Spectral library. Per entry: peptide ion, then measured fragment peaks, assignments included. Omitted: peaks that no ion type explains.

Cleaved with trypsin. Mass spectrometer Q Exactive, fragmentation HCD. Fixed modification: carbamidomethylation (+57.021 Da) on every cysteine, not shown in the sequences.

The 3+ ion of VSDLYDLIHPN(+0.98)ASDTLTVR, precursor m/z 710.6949
158.091	4	y1-NH3
159.113	20	a2
169.097	10	b2-H2O
173.129	4	internal TV-CO
175.119	17	y1
187.108	17	b2
201.123	18	internal TV
215.138	6	internal TL
229.118	10	internal DL
251.150	5	internal IH
279.097	5	internal YD
284.124	16	b3-H2O
302.134	20	b3
316.152	4	internal SDL
375.236	5	y3
392.184	17	internal DLY
507.209	10	internal DLYD
537.774	5	y10++
589.371	20	y5
597.297	16	y11-H2O++
606.303	10	y11++
862.466	25	y8
960.471	4	y9-NH3
977.492	11	y9
1074.542	100	y10
1211.604	27	y11
1324.678	7	y12
Confidence: 99%

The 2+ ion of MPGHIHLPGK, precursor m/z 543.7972
84.081	34	imm. K-NH3
86.097	100	imm. L/I
104.053	22	imm. M
110.071	22	imm. H
129.102	44	y1-H2O
130.086	15	y1-NH3
147.113	23	y1
155.081	10	internal PG
186.124	9	y2-H2O
204.134	18	y2
251.150	7	internal HI
283.179	5	y3-H2O
292.140	11	internal PGH
301.186	49	y3
364.232	7	internal IHL
405.223	5	internal PGHI
414.273	5	y4
423.185	6	b4
429.753	5	y8++
445.231	5	internal GHIH
478.278	12	y9++
536.263	6	b5
551.329	9	y5
655.369	21	internal PGHIHL
786.406	5	b7
955.538	6	y9
Confidence: 99%

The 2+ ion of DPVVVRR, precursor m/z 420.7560
70.066	47	imm. P
72.082	33	imm. V
88.040	2	a1
112.087	7	imm. R-NH3
157.108	2	y1-H2O
158.092	2	y1-NH3
169.134	17	internal PV-CO
175.119	30	y1
185.092	9	a2
197.129	11	internal PV
213.087	6	b2
265.181	3	y4++
296.197	3	internal PVV
312.156	4	b3
314.716	2	y5++
354.729	6	y6-NH3++
363.242	100	y6++
411.747	2	prec-H2O++
412.243	2	prec-NH3++
413.263	3	y3-NH3
430.289	5	y3
512.330	11	y4-NH3
529.358	9	y4
551.366	3	internal PVVVR
611.400	4	y5-NH3
628.427	4	y5
Confidence: 95%

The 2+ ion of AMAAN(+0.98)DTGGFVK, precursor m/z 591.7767
84.081	14	imm. K-NH3
104.053	8	imm. M
120.081	63	imm. F
129.102	15	y1-H2O
130.086	9	y1-NH3
147.113	14	y1
175.090	100	a2
203.085	80	b2
246.181	12	y2
262.118	13	internal GGF
274.120	47	b3
450.269	8	y4
507.290	13	y5
608.337	30	y6
723.363	19	y7
838.391	35	y8
909.431	21	y9
980.468	18	y10
Confidence: 99%